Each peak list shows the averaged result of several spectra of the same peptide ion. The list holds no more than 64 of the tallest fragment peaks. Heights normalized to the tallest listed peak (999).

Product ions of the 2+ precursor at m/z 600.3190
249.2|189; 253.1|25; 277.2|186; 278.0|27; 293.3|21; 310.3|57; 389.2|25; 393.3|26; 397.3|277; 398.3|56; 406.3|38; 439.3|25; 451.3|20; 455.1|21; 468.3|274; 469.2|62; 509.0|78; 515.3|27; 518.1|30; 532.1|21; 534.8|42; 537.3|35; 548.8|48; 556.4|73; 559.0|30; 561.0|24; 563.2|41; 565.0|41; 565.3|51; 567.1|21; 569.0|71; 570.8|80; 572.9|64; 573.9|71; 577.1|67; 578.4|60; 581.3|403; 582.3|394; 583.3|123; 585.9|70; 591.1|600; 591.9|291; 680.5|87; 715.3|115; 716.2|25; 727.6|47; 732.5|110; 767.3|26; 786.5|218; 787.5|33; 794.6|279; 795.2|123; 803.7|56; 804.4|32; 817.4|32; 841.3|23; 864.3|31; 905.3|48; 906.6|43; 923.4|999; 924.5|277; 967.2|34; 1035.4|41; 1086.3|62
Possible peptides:
1. LYENVLASYK (99%)
Modifications: none | Intensity explained: 61% | Backbone bonds with an ion: 7 of 9
What each peak is:
ion	m/z
a2	249.2
b2	277.2
y2-NH3	293.3
y2	310.3
y3	397.3
y3+i	398.3
b3	406.3
y4-NH3	451.3
y4	468.3
y4+i	469.2
y5	581.3
parent-H2O(2+)	591.1
y6	680.5
b6	732.5
b7-NH3	786.5
b7-NH3+i	787.5
y7	794.6
y8-NH3	906.6
y8	923.4
y8+i	924.5

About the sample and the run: Sample species: Schizosaccharomyces pombe. Fragmentation was carried out by CID. Fragment masses are of low resolution, good to about 0.5 m/z.